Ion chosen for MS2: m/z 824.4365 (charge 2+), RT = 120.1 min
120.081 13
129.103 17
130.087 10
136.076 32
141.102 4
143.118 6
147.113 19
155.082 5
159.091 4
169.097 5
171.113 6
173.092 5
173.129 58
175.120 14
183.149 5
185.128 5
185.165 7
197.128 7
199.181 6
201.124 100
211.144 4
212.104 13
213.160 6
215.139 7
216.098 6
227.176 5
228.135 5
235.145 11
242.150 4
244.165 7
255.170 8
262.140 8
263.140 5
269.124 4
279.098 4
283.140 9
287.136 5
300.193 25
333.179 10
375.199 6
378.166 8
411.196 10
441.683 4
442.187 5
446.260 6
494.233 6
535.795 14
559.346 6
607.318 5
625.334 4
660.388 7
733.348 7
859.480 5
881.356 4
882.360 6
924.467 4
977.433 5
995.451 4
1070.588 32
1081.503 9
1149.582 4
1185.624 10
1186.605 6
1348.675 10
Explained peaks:
147.113 y1 +K
262.140 y2 +D
333.179 y3 +A
446.260 y4 +L
559.346 y5 +L
660.388 y6 +T
859.480 y8 +AQ
1070.588 y10 +PN
535.795 y10^2
1185.624 y11 +D
1348.675 y12 +Y
201.124 b2 +SL
300.193 b3 +V
129.103 y1-18
130.087 y1-17
173.129 a2
185.128 internal-LA
185.165 internal-LV-28
197.128 internal-TL-18
199.181 internal-LL-28
212.104 internal-PN
213.160 internal-LV
215.139 internal-TL
227.176 internal-LL
235.145 internal-VY-28
263.140 internal-VY
279.098 internal-YD
283.140 internal-PNA
378.166 internal-VYD
411.196 internal-PNAQ
625.334 internal-PNAQTL
136.076 Imm-Y
Suggested sequence: SLVYDPNAQTLLADK (prob. 99%)
Molecular formula: C73H118N18O25
Protein: DIOX_N domain-containing protein (lin-40, O61907)
Position in protein: 264-278
Species: Caenorhabditis elegans
Peptide ends: one end was not made by the enzyme

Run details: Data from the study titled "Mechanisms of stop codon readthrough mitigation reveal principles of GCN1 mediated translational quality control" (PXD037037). Organisms in this study: Caenorhabditis elegans and Homo sapiens. Proteins were proteolysed with trypsin. Mass spectrometer Q Exactive HF, fragmentation HCD.